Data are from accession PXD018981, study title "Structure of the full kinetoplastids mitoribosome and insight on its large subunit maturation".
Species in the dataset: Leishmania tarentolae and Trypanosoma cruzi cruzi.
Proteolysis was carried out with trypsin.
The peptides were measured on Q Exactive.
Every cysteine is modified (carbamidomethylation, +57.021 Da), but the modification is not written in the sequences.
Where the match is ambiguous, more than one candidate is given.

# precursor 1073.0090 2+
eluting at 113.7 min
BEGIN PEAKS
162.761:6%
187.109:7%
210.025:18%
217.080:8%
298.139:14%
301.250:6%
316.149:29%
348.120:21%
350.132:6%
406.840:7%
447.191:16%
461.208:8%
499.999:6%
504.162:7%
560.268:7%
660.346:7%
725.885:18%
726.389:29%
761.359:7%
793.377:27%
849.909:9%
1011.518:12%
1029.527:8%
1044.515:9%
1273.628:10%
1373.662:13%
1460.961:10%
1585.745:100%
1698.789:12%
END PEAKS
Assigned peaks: 1011.518 (y8); 1373.662 (y11 +TNF); 1585.745 (y13 +PD); 793.377 (y13(2+)); 849.909 (y14(2+) +L); 187.109 (b2 +VS); 316.149 (b3 +E); 447.191 (b4 +M); 560.268 (b5 +L); 298.139 (b3-H2O); 217.080 (internal SE); 348.120 (internal SEM); 461.208 (internal SEML)
Plausible peptides:
* VSEMLPDTNFYEESSKLR (high)
Modified residues: none; Calculated monoisotopic mass: 2144.0096 Da; Precursor error: -2.9 ppm; Bond coverage: 6 of 17; Order taken from the database: V1-S2, P6-D7, T8-F10, Y11-R18